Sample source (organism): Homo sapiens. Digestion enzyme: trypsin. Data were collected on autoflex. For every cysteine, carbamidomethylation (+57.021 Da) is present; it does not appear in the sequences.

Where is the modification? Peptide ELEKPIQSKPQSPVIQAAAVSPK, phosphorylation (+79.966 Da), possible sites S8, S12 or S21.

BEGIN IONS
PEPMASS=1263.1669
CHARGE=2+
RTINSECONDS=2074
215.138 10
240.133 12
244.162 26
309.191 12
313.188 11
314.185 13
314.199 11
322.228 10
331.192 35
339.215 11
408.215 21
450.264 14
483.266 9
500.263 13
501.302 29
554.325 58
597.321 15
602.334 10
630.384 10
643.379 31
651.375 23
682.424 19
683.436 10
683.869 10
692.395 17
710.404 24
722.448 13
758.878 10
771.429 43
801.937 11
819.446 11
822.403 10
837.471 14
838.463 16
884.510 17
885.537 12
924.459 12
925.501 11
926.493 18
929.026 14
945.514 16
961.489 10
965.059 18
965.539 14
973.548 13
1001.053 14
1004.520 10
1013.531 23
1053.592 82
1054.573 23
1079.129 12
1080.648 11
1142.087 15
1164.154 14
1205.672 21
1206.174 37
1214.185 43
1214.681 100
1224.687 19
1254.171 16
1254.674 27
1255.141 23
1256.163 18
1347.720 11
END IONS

Result: site S12, ELEKPIQSKPQS(ph)PVIQAAAVSPK. With the modification on S12 there is a fit to b8 at 925.501 and b9 at 1053.592; with it on S8 there is not. What is seen for y3 at 331.192, y7 at 643.379 and y8 at 771.429 fits S12 and does not fit S21.

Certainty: 99%
What each peak is:
a2: 215.138
y2: 244.162
y3-H2O: 313.188
y3: 331.192
b4: 500.263
y5: 501.302
y6-H2O: 554.325
b5: 597.321
y7: 643.379
internal PIQSKP: 651.375
b6-H2O: 692.395
b6: 710.404
y8: 771.429
b7: 838.463
y9: 884.510
b8: 925.501
b18-NH3^2+: 1004.520
y19^2+: 1013.531
b9: 1053.592
y11: 1080.648
y21^2+: 1142.087
p-H3PO4^2+: 1214.185
p-H3PO4^2+ isotope: 1214.681
p-H2O^2+: 1254.171
p-NH3^2+: 1254.674
b12-H3PO4: 1347.720